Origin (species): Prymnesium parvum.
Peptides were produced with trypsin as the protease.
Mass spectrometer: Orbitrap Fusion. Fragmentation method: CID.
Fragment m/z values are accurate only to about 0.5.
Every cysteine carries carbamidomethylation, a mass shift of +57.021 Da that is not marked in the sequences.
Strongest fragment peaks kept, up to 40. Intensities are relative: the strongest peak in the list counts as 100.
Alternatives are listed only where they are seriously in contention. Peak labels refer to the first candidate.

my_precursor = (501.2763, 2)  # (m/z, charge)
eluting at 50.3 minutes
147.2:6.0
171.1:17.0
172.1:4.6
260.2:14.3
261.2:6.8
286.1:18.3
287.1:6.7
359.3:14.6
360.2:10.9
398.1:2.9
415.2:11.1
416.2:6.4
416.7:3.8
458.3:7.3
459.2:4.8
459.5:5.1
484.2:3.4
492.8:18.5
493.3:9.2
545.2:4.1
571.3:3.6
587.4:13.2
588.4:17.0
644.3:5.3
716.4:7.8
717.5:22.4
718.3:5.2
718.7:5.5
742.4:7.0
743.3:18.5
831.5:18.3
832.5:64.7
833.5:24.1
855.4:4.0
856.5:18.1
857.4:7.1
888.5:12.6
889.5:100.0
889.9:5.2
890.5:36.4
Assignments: 147.2 is y1, 171.1 is b2, 260.2 is y2, 286.1 is b3, 359.3 is y3, 415.2 is b4, 458.3 is y4, 587.4 is y5, 716.4 is y6, 742.4 is b7, 831.5 is y7, 855.4 is b8, 888.5 is y8
Putative peptide: IGDEEVVIK
Estimated probability: 0.99
Modified residues: none; Molecular formula: C44H76N10O16; Monoisotopic mass: 1000.5441 Da; Mass error: -6.0 ppm; Share of listed intensity explained: 26%; Taxon: Prymnesium parvum; Order taken from the database: none